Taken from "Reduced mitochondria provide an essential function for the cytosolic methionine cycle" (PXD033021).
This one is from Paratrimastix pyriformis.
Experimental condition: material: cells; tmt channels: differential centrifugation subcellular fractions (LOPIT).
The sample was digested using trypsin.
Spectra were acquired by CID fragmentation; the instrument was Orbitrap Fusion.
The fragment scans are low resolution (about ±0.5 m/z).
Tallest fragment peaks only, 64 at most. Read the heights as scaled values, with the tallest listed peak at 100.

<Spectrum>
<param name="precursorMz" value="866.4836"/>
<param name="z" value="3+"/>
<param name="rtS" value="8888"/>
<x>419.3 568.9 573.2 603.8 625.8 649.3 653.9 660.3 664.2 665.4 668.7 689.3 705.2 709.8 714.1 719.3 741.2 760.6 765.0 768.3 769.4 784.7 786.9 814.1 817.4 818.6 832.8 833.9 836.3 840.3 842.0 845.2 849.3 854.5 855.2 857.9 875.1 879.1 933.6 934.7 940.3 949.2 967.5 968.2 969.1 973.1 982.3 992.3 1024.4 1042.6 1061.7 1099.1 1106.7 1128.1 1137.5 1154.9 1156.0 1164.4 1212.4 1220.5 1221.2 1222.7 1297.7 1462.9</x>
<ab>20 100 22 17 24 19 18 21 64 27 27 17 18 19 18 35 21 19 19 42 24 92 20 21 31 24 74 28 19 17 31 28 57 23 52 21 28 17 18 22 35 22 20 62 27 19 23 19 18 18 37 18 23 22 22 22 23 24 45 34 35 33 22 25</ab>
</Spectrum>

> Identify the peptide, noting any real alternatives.
(tmt)-DGFDK(tmt)DLSSLQTIGFLNLR
Probability correct: 99%

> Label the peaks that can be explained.
b6 2+: 568.9
b11 2+ or y7: 832.8
b4: 664.2
b18 2+: 1212.4
y9: 1061.7
y6: 719.3
b13 2+: 940.3
b17 2+: 1156.0
y15 2+: 967.5
y8: 933.6

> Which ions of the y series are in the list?
y6, y8, y9 and y15.